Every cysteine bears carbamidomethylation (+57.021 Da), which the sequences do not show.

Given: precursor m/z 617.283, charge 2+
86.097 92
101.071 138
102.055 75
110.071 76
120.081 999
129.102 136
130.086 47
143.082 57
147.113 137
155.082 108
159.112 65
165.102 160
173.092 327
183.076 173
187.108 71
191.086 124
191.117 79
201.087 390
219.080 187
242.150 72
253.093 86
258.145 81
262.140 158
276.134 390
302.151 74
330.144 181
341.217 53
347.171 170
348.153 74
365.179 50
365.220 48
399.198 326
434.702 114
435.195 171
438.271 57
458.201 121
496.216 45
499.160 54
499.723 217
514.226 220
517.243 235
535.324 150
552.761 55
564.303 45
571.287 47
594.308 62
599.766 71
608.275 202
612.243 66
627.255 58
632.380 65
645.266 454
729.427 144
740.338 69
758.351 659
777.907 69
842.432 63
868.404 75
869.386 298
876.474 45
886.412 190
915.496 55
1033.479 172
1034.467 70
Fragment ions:
y1	147.113
y2	262.140
y3	399.198
y4	514.226
y5	645.266
y6	758.351
y7	886.412
y8	1033.479
y8++	517.243
y9++	552.761
b2	201.087
b3	348.153
y1-H2O	129.102
y1-NH3	130.086
y4-H2O	496.216
y5-H2O	627.255
y6-H2O	740.338
y7-H2O	868.404
y7-NH3	869.386
y7-H2O++	434.702
y7-NH3++	435.195
b2-H2O	183.076
b3-H2O	330.144
b4-H2O	458.201
b5-H2O	571.287
a1	102.055
a2	173.092
precursor-H2O++	608.275
internal QL	242.150
internal DH	253.093
internal FQ	276.134
internal AFQ	347.171
internal MDHD	499.160
L/I immonium	86.097
Q immonium	101.071
H immonium	110.071
F immonium	120.081
Peptide: EAFQLMDHDK
Est. probability: 0.99
Could also be: n/a
Mods: none
Calculated mass: 1232.5496 Da
Intensity explained: 76%
Cleavages seen: 9 of 9
Protein's organism: Psylliodes chrysocephalus
Order not shown by the fragments: none
Probably co-isolated: SMVDAPPPPPPK, charge 2, m/z 616.82; its peaks: b2 219.080, y3 341.217, y4 438.271, y5 535.324, y6 632.380, y7 729.427, y9 915.496

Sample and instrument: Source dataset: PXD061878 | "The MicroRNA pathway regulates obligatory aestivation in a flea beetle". Derived from Psylliodes chrysocephalus. The sample: material: whole body, adult females (pool of 4). The sample was digested using trypsin. Mass spectrometer Q Exactive, fragmentation HCD.